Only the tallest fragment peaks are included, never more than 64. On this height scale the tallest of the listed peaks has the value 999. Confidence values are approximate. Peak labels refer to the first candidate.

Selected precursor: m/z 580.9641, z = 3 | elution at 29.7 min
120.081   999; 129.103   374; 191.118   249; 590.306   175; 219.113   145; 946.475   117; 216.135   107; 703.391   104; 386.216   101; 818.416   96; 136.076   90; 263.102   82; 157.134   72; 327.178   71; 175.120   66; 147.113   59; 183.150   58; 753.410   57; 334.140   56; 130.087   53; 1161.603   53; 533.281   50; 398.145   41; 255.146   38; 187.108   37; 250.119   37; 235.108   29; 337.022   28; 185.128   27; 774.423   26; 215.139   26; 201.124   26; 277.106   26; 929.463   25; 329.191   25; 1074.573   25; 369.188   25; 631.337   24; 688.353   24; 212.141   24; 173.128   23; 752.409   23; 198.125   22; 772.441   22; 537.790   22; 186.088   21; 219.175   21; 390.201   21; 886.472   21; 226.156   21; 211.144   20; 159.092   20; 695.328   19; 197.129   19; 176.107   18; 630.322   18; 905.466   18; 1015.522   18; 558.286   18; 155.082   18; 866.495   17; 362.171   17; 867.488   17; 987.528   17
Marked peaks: 120.08: imm F, 155.08: int GP, 175.12: y1, 187.11: int VS, 191.12: a2, 198.13: int SK-H2O, 216.14: int SK, 219.11: b2, 235.11: int FD-CO, 255.15: y2-NH3, 263.10: int FD, 329.19: y3, 334.14: int AFD, 362.17: int FDV, 369.19: y4-NH3, 386.22: y4, 533.28: y5, 537.79: y10++, 590.31: y6, 688.35: y13++, 703.39: y7, 818.42: y8, 946.48: y9, 1074.57: y10, 1161.60: y11
Interpretation: FAFDVSKQDLGFGGPR
ID confidence: 99%
Mods: none; Molecular formula: C80H117N21O23; Matched intensity: 64%; Backbone bonds with an ion: 12 of 15; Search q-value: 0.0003; Neutral mass: 1739.870 Da

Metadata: The material is from Nitrospira moscoviensis. Sample details: strain: M-1; genome: NZ_CP011801.1; material: cells; medium: NOB mineral salts medium with nitrite; setting: membrane bioreactor, steady state; extract: membrane protein fraction (DDM solubilised). Digestion: trypsin. These spectra were measured on Q Exactive.